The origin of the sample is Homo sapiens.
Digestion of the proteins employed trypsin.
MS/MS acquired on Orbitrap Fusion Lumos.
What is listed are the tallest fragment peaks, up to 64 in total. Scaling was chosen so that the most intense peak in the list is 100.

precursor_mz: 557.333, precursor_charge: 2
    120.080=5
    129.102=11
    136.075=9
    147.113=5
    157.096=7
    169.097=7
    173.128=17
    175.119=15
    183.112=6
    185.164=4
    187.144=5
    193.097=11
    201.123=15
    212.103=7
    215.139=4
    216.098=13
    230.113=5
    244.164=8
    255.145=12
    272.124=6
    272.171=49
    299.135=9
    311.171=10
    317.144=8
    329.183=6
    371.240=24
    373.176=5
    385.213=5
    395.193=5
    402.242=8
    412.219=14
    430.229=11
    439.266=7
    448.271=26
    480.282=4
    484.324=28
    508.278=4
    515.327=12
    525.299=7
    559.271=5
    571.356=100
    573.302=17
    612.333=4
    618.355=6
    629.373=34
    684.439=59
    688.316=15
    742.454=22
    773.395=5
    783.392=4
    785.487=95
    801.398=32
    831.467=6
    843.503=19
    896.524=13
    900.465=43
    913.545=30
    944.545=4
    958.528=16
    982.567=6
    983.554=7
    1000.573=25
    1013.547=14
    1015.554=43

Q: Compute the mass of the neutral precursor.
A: In daltons, 1112.651, from (m/z − 1.00728) × 2.

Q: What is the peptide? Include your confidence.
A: LSQTLSLVPR
Confidence: 0.99

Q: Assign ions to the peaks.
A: 173.128: a(2), 175.119: y(1), 183.112: b(2)-H2O, 187.144: TL-CO internal, 201.123: b(2), 212.103: QT-H2O internal, 215.139: TL internal, 216.098: SQ internal, 230.113: QT internal, 255.145: y(2)-NH3, 272.171: y(2), 299.135: SQT-H2O internal, 311.171: b(3)-H2O, 317.144: SQT internal, 329.183: b(3), 371.240: y(3), 412.219: b(4)-H2O, 430.229: b(4), 448.271: y(8)-H2O++, 484.324: y(4), 525.299: b(5)-H2O, 571.356: y(5), 612.333: b(6)-H2O, 684.439: y(6), 785.487: y(7), 896.524: y(8)-NH3, 913.545: y(8), 982.567: y(9)-H2O, 983.554: y(9)-NH3, 1000.573: y(9)
Further peaks fit a co-eluting peptide: VGDTLNLNLR (2+), giving 157.096: b(2), 272.124: b(3), 402.242: y(3), 515.327: y(4), 629.373: y(5), 742.454: y(6), 843.503: y(7), 958.528: y(8), 1015.554: y(9)